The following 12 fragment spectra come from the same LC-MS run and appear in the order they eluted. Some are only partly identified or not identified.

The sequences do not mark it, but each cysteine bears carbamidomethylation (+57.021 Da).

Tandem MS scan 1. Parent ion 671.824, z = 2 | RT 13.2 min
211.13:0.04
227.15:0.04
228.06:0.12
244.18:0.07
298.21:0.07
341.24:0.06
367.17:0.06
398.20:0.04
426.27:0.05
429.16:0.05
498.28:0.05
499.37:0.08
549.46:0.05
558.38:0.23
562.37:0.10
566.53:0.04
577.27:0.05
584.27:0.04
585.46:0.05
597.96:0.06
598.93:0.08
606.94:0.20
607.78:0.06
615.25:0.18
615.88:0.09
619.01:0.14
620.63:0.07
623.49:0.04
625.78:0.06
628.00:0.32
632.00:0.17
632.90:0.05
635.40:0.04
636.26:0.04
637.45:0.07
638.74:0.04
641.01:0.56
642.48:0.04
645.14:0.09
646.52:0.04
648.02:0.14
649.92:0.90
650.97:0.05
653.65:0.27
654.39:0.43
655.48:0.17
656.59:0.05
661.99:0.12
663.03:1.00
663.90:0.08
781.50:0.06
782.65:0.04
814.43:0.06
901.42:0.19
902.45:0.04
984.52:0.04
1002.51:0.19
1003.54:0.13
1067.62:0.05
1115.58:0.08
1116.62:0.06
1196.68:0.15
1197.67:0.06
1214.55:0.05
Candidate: LNLTSTEGTQEK with a sodium ion in place of a proton (+21.982 Da); the site is not settled
Confidence: strong
Labelled peaks:
- 211.13: b2-NH3
- 228.06: b2
- 298.21: y2
- 341.24: b3
- 426.27: y3
- 558.38: y10 2+
- 584.27: y5
- 615.25: y11 2+
- 663.03: p-H2O 2+
- 814.43: y7
- 901.42: y8
- 902.45: y8 isotope
- 984.52: y9-H2O
- 1002.51: y9
- 1003.54: y9 isotope
- 1115.58: y10
- 1116.62: y10 isotope
- 1196.68: b11
- 1197.67: b11 isotope

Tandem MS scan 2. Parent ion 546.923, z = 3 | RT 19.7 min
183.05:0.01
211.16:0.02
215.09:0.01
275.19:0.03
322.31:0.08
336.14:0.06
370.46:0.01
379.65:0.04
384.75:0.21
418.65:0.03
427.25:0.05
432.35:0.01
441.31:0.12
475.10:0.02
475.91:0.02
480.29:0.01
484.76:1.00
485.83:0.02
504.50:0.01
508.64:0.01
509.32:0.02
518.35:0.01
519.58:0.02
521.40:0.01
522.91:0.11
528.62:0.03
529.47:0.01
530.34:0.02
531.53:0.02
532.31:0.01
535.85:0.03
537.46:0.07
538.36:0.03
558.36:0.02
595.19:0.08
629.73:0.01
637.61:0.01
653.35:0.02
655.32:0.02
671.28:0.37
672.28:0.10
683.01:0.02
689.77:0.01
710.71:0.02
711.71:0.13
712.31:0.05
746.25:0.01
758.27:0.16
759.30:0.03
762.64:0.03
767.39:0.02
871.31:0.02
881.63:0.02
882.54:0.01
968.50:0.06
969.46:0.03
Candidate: HHPEGLPLYN[Deamidated]DMSK
Confidence: very strong
PTMs: deamidation on N10; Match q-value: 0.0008; Stretches of unproven order: P3-G5, N10-K14
Labelled peaks:
- 275.19: b2
- 336.14: b6 2+
- 379.65: y6 2+
- 384.75: b7 2+
- 427.25: y7-H2O 2+
- 441.31: b8 2+
- 484.76: y8 2+
- 522.91: b9 2+
- 558.36: b5
- 595.19: y5
- 653.35: b6-H2O
- 671.28: b6
- 672.28: b6 isotope
- 758.27: y6
- 759.30: y6 isotope
- 871.31: y7
- 968.50: y8
- 969.46: y8 isotope

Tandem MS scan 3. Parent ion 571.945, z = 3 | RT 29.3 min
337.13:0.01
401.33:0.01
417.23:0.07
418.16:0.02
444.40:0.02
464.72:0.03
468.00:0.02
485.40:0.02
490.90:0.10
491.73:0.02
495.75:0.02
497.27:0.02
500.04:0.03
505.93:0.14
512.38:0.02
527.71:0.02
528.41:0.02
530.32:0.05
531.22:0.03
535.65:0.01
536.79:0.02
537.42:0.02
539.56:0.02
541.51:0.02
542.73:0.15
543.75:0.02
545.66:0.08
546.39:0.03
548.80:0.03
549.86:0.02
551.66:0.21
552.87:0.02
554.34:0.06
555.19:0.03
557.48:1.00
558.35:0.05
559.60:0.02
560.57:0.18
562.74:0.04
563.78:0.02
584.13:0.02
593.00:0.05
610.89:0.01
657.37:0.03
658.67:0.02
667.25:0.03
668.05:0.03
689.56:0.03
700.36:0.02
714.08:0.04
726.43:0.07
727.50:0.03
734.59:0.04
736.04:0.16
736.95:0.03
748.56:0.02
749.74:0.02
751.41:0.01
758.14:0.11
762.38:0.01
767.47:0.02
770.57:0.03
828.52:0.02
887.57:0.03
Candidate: AQHLTNAPTPDELLR with a calcium ion in place of two protons (+37.947 Da) (unlocalised)
Confidence: strong
Labelled peaks:
- 417.23: b8 2+
- 505.93: y13 3+
- 530.32: y4
- 657.37: b12 2+
- 689.56: y12 2+
- 758.14: y13 2+

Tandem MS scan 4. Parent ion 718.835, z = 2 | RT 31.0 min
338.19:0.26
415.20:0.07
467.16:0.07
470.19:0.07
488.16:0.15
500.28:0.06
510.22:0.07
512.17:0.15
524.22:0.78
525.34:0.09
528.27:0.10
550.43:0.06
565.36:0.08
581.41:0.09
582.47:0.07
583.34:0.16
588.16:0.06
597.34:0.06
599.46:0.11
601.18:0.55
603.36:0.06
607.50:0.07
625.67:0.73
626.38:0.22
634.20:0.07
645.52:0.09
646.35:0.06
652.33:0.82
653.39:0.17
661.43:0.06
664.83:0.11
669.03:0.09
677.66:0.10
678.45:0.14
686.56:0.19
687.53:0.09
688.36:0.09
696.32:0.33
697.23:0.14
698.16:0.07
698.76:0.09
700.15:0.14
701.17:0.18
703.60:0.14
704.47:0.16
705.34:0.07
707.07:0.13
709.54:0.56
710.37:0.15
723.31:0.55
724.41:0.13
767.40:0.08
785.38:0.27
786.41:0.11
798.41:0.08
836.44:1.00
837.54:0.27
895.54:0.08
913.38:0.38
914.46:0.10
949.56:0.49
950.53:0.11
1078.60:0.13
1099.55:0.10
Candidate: DAN[Deamidated]GELLAQGEYR
Confidence: strong
PTMs: deamidation on N3; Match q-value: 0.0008; Stretches of unproven order: N3-G4, Y12-R13
Labelled peaks:
- 338.19: y2
- 467.16: y3
- 470.19: b5-H2O
- 488.16: b5
- 524.22: y4
- 525.34: y4 isotope
- 601.18: b6
- 625.67: y11 2+
- 634.20: y5-H2O
- 652.33: y5
- 653.39: y5 isotope
- 661.43: y12 2+
- 696.32: b7-H2O
- 697.23: b7-H2O isotope
- 709.54: p-H2O 2+
- 723.31: y6
- 724.41: y6 isotope
- 767.40: b8-H2O
- 785.38: b8
- 786.41: b8 isotope
- 836.44: y7
- 837.54: y7 isotope
- 895.54: b9-H2O
- 913.38: b9
- 914.46: b9 isotope
- 949.56: y8
- 950.53: y8 isotope
- 1078.60: y9
- 1099.55: b11

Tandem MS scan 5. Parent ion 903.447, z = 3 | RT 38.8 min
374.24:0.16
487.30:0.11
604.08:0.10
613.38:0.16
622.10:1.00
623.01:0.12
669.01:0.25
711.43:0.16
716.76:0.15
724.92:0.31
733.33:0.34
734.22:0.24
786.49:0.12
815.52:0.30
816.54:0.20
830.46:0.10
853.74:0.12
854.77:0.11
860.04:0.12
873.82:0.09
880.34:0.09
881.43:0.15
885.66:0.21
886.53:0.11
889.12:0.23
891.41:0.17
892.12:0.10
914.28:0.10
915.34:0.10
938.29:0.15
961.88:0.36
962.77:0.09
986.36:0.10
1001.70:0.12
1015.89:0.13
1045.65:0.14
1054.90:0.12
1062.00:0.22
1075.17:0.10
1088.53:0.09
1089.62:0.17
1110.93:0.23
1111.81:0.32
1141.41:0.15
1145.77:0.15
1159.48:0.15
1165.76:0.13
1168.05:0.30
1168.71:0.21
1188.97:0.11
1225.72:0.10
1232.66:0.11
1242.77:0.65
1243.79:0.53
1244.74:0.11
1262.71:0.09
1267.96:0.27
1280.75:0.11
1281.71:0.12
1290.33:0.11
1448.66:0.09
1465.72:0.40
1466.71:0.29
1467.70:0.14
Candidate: IALENAHSSNAGN[Deamidated]GEPGSSVSQILAQR
Confidence: weak
Could also be: IALEN[Deamidated]AHSSNAGNGEPGSSVSQILAQR, very weak; IALENAHSSN[Deamidated]AGNGEPGSSVSQILAQR, very weak
The peaks do not settle the modification site.
Labelled peaks, assuming the first:
- 374.24: y3
- 487.30: y4
- 622.10: y12 2+
- 711.43: y6-NH3
- 724.92: b15-H2O 2+
- 815.52: y7
- 816.54: y7 isotope
- 889.12: b19-H2O 2+
- 1001.70: y9
- 1054.90: b22 2+
- 1088.53: y10
- 1111.81: b23 2+
- 1145.77: y11
- 1165.76: b12
- 1168.05: b24 2+
- 1225.72: y12-NH3
- 1242.77: y12
- 1243.79: y12 isotope
- 1262.71: y25 2+ or b13-H2O
- 1267.96: b26 2+
- 1280.75: b13
- 1448.66: b15-H2O

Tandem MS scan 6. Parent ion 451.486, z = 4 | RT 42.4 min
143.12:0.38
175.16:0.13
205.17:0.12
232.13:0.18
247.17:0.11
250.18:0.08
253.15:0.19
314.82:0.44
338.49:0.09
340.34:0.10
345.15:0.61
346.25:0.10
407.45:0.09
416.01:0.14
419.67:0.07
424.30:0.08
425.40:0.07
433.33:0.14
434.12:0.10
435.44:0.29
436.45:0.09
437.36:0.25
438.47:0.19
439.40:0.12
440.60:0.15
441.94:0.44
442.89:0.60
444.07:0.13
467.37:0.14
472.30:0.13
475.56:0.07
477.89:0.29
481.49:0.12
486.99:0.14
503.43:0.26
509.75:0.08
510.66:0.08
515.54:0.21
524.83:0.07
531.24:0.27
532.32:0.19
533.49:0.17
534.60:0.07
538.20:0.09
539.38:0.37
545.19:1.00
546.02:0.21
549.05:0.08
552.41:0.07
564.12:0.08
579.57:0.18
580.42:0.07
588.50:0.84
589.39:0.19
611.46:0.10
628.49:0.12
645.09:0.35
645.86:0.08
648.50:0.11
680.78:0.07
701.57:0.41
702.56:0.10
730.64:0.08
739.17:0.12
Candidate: GISNALLPENKPWLGR plus a calcium ion in place of two protons (+37.947 Da), site not determined
Confidence: strong
Labelled peaks:
- 143.12: a2
- 175.16: y1
- 232.13: y2
- 314.82: y5 2+
- 345.15: y3
- 467.37: b9 2+
- 531.24: y4
- 538.20: b6-H2O
- 545.19: y14 3+
- 588.50: b11 2+
- 680.78: y11 2+

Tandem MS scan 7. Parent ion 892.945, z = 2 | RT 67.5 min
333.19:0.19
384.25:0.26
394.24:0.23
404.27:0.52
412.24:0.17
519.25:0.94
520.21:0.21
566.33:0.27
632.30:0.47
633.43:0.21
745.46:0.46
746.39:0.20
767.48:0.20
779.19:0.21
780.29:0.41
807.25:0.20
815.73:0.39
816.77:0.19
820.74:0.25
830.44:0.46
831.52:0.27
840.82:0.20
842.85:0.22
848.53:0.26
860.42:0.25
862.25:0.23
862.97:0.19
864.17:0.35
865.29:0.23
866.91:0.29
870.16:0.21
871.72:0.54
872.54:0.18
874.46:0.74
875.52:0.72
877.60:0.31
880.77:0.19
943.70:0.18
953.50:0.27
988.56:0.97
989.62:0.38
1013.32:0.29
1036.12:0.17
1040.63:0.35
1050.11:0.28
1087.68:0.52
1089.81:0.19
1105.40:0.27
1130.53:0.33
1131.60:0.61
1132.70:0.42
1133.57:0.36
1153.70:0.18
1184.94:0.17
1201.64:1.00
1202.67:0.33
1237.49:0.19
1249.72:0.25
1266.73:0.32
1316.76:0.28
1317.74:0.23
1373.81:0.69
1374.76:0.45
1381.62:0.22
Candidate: GPSGLGN[Deamidated]NVNELIDAWK
Confidence: moderate
Could also be: GPSGLGNN[Deamidated]VNELIDAWK, very weak
The peaks do not settle the modification site.
Labelled peaks, assuming the first:
- 333.19: y2
- 384.25: a5
- 394.24: b5-H2O
- 404.27: y3
- 412.24: b5
- 519.25: y4
- 520.21: y4 isotope
- 566.33: b7-H2O
- 632.30: y5
- 633.43: y5 isotope
- 745.46: y6
- 746.39: y6 isotope
- 874.46: y7
- 988.56: y8
- 989.62: y8 isotope
- 1040.63: b11
- 1087.68: y9
- 1153.70: b12
- 1201.64: y10
- 1202.67: y10 isotope
- 1249.72: b13-NH3
- 1266.73: b13
- 1316.76: y11
- 1317.74: y11 isotope
- 1373.81: y12
- 1374.76: y12 isotope
- 1381.62: b14

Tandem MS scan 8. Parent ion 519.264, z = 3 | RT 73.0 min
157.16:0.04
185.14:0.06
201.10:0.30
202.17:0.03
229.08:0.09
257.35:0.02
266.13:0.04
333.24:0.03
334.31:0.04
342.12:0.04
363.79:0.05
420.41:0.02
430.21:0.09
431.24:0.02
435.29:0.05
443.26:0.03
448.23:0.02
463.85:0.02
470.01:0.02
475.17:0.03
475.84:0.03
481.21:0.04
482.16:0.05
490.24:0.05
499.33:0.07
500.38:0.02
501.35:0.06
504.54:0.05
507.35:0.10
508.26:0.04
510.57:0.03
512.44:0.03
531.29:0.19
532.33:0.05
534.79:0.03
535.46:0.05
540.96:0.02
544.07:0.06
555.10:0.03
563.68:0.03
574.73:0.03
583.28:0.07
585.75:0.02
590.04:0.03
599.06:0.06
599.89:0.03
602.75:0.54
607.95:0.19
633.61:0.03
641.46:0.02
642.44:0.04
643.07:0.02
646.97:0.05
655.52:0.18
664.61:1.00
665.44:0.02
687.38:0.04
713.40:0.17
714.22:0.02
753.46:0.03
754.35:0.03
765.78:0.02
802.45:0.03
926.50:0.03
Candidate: no peptide assigned

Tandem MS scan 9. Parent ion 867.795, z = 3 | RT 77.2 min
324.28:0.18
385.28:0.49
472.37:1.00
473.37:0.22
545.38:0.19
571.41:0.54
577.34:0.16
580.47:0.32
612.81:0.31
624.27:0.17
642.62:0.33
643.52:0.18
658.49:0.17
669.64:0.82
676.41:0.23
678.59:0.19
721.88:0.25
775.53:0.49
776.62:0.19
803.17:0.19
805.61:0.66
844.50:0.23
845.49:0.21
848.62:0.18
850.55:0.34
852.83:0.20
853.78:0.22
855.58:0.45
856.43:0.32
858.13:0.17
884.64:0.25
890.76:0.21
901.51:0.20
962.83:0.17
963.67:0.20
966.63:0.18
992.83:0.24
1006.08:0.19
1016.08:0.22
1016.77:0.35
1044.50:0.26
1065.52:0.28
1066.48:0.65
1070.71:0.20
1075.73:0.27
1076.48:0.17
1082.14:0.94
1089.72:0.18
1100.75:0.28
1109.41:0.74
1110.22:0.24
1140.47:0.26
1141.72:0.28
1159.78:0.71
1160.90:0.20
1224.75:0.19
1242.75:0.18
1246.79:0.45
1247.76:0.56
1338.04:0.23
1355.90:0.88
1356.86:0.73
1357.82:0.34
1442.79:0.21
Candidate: PLIPEFNCVATISPVSAYAVSPLR
Confidence: very strong
PTMs: only the fixed ones; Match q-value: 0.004; Stretches of unproven order: P1-I3, P4-V9, P14-V15, S16-A17, P22-R24
Labelled peaks:
- 324.28: b3
- 385.28: y3
- 472.37: y4
- 473.37: y4 isotope
- 571.41: y5
- 580.47: y11 2+
- 624.27: y12 2+
- 642.62: y6
- 643.52: y6 isotope
- 669.64: b12-H2O 2+
- 678.59: b12 2+
- 805.61: y7
- 963.67: y9
- 1016.08: b19 2+
- 1070.71: b9
- 1109.41: b21 2+
- 1141.72: b10
- 1159.78: y11
- 1160.90: y11 isotope
- 1224.75: b11-H2O
- 1242.75: b11
- 1246.79: y12
- 1355.90: b12
- 1356.86: b12 isotope
- 1442.79: b13

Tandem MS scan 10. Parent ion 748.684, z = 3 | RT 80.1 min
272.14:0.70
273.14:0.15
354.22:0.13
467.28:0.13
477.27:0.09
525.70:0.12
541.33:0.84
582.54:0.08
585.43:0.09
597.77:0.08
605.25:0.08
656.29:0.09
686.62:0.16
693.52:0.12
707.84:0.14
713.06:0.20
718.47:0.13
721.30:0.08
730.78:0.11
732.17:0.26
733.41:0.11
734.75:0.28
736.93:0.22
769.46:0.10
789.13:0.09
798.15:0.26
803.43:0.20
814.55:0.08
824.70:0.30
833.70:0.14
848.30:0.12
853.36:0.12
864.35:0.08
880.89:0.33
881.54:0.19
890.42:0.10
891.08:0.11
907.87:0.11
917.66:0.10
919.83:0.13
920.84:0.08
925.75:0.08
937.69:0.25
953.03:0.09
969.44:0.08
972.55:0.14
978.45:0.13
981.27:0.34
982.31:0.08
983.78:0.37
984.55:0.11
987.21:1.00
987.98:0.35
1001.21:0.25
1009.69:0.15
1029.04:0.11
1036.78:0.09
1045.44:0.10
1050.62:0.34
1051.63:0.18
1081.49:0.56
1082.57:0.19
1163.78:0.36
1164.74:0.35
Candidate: YDWNAGLAISTNLADVMDPR with a sodium ion in place of a proton (+21.982 Da); the site is not settled
Confidence: weak
Labelled peaks:
- 272.14: y2
- 713.06: y13 2+
- 769.46: y14 2+
- 798.15: y15 2+
- 803.43: b7-NH3
- 814.55: b15 2+
- 833.70: y16 2+
- 890.42: y17 2+
- 983.78: y18 2+
- 987.21: b18 2+

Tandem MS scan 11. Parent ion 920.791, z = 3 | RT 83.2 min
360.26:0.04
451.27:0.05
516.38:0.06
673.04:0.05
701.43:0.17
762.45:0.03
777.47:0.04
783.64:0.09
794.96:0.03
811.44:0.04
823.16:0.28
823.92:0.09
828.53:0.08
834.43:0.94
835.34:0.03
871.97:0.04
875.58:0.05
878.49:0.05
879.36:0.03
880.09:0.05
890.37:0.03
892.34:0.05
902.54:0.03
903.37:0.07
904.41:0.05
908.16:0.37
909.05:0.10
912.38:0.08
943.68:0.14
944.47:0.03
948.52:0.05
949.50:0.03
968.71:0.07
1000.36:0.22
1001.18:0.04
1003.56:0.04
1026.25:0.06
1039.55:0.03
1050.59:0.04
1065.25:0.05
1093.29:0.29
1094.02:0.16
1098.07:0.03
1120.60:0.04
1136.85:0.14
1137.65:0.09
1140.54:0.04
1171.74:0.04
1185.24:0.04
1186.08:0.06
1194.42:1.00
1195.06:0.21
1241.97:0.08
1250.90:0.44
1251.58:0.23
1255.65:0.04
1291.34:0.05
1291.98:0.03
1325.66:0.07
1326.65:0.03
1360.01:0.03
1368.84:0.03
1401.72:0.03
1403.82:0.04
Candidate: FLIN[Deamidated]SGELAGLGWGPLWHASSDFER
Confidence: moderate
Labelled peaks:
- 451.27: y3
- 701.43: y12 2+
- 762.45: b7
- 811.44: y7
- 823.16: y14 2+
- 834.43: y23 3+
- 875.58: b8
- 908.16: y16 2+
- 943.68: y17 2+
- 948.52: y8
- 949.50: y8 isotope
- 1000.36: y18 2+
- 1003.56: b10
- 1093.29: y20 2+
- 1098.07: b21 2+
- 1136.85: y21 2+
- 1194.42: y22 2+
- 1241.97: y23-H2O 2+ or y23-NH3 2+
- 1250.90: y23 2+
- 1401.72: y12

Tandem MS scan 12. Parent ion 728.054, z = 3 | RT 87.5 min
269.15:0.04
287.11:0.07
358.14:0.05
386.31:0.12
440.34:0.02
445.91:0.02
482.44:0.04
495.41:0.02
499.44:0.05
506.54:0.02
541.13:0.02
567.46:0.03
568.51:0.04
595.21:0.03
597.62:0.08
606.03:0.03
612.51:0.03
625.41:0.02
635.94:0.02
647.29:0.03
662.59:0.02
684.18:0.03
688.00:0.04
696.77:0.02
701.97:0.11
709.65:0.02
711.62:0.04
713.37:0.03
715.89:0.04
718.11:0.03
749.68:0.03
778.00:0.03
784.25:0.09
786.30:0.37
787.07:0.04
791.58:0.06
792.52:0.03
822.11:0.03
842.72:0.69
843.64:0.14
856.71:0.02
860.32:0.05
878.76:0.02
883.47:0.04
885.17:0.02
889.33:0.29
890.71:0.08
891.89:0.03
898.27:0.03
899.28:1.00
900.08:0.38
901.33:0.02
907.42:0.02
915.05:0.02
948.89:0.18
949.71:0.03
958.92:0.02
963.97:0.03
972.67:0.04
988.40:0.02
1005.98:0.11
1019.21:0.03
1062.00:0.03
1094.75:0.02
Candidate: ATNVILPTDFVVVECLLEK plus a sodium ion in place of a proton (+21.982 Da), site not determined
Confidence: strong
Labelled peaks:
- 287.11: b3
- 386.31: b4
- 499.44: b5
- 612.51: b6
- 662.59: y5
- 709.65: b7
- 786.30: y13 2+
- 791.58: y6
- 842.72: y14 2+
- 899.28: y15 2+
- 948.89: y16 2+
- 972.67: y8-NH3
- 1005.98: y17 2+
- 1094.75: b10

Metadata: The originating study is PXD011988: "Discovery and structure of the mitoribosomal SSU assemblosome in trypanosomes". Organism: Trypanosoma brucei brucei TREU927. The sample: strain: TREU927; material: affinity-purified mitoribosomal small subunit assembly intermediate. Proteolytic enzyme: trypsin. Run on LTQ Orbitrap Elite. Expect fragment mass errors of up to 0.5 m/z.